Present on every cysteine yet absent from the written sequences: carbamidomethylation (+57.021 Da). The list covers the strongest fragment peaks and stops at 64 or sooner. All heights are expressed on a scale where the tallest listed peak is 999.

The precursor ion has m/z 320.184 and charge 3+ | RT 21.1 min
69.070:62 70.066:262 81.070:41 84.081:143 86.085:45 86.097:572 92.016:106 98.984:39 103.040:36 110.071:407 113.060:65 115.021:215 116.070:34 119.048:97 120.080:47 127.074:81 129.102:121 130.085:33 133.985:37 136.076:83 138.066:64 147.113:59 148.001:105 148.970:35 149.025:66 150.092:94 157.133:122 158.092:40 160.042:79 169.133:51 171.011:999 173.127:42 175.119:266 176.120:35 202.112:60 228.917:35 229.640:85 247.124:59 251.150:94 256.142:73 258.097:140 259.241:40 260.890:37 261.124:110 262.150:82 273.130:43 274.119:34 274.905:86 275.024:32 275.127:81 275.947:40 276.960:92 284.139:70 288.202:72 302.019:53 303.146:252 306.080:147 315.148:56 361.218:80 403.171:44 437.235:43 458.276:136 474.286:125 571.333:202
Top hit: HHPLWLR 85%
Mods: none | Calculated monoisotopic mass: 957.5297 Da | Intensity explained: 27% | Bonds covered: 4 of 6 | Organism: Mus musculus | Measured neutral mass: 957.530 Da
Fragment annotation: imm(L/I) (86.097), imm(H) (110.071), y1 (175.119), imm(P) (70.066), y3 (474.286), b2 (275.127), y2 (288.202), b2^2 (138.066), y1-NH3 (158.092)

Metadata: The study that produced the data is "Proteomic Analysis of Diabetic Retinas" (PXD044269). The sample under study is from Mus musculus. Experimental condition: strain: C57BL/6J; material: retina; extract: global proteome (no glycan enrichment). Protein cleavage by trypsin. MS instrument: LTQ Orbitrap Velos | fragmentation: HCD.